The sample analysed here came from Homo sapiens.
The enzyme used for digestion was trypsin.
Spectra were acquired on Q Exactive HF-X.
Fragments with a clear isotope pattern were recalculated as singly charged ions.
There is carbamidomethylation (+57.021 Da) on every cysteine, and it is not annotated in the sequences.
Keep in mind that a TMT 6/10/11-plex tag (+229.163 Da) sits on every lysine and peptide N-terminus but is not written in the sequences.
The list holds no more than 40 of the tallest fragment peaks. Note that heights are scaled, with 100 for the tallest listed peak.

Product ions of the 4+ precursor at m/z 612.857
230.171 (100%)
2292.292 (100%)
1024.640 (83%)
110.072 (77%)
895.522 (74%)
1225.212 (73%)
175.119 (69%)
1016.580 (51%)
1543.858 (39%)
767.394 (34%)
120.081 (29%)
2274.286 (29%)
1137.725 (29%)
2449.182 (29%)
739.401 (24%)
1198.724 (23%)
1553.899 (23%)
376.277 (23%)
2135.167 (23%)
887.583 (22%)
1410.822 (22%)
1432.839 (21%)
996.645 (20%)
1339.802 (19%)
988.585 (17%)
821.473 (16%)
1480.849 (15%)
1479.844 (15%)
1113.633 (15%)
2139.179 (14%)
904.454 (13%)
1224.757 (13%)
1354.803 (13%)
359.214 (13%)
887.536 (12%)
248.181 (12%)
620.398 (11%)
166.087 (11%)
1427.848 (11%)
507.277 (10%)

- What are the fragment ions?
  120.081 -> Imm-F | 175.119 -> y1 | 230.171 -> tag ion | 359.214 -> b1 | 887.536 -> b4 | 895.522 -> y5 | 988.585 -> a5 | 1016.580 -> b5 | 1113.633 -> b6 | 1339.802 -> b8 | 1432.839 -> y10 | 1543.858 -> y11-H2O | 1553.899 -> b10 | 2274.286 -> b14

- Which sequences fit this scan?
  1. EGNKEPILVDFKTDR (0.99)

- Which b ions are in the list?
  b1, b4, b5, b6, b8, b10 and b14.

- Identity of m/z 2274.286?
  The ion b14 accounts for m/z 2274.286: the first 14 residues (EGNKEPILVDFKTD), charge 1+.

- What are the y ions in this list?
  y1, y5 and y10.

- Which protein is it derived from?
  Protein SON (SON, P18583), residues 2329 to 2343.